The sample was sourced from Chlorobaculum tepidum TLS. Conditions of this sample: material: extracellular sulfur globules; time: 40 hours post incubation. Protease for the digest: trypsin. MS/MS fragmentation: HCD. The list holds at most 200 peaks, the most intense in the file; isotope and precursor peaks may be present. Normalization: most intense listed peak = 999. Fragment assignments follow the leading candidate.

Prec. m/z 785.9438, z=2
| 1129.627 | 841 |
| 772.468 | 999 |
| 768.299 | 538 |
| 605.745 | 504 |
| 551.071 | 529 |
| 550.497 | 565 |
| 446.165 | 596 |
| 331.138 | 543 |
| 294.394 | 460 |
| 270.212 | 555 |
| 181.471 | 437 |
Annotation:
772.47: y8
1129.63: y11 +DEL
Proposed sequence: LAGSLDELSAAIAALR [uncertain, 60%]; anything else [uncertain, 40%]